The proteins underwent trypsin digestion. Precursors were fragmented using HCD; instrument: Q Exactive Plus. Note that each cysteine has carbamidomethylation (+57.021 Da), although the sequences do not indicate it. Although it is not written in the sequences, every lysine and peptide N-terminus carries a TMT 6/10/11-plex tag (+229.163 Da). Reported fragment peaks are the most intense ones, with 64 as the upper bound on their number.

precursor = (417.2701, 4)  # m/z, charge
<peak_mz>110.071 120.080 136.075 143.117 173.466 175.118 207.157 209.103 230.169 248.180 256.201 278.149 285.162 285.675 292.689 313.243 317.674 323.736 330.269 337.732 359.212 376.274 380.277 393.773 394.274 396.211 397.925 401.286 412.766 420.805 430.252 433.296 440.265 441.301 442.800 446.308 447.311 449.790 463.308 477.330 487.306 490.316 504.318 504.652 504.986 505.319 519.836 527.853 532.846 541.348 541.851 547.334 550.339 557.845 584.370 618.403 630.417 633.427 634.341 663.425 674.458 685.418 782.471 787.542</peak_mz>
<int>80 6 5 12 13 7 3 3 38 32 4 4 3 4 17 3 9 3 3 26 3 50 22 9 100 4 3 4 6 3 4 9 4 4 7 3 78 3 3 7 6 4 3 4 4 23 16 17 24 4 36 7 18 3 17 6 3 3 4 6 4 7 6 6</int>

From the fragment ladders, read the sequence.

The neutral mass calculated from the precursor m/z 417.2701 and charge 4+ is 1665.051 Da.

y series (read from the C-terminus; start 19.018, water plus a proton):
y1 376.274: +357.256 = K(+229.16)
y2 447.311: +71.037 = A
y3 584.370: +137.059 = H
y4 685.418: +101.048 = T
y5 782.471: +97.053 = P
Last y ion to MH+: 883.59 = a gap, left open

Start at 1.007 (a proton) and follow the b series from the N-terminus:
b2 674.458: +673.451 = possibly K(+229.16) + S, after taking off the terminal +229.16 (order not shown)
b3 787.542: +113.084 = L/I

The complement of y 782.471 lies 97.05 from b 787.542: P

From these steps alone: <gap 673.451>LPPTHAK. Each L may be isoleucine.

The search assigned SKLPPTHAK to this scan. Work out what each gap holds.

Gap 673.451 -> [TMT6plex]-SK[TMT6plex] (673.453)
Its calculated mass is 1665.055 Da, and the precursor gives 1665.051.

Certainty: secure, 99%
Assignments: 394.27: b3++; 110.07: immonium H; 447.31: y2; 376.27: y1; 230.17: tag ion; 541.85: b6++; 337.73: b2++; 532.85: b6-H2O++; 584.37: y3; 292.69: y3++; 442.80: b4++; 685.42: y4; 787.54: b3; 782.47: y5; 412.77: precursor-H2O++++; 440.27: y6++; 674.46: b2; 209.10: internal HA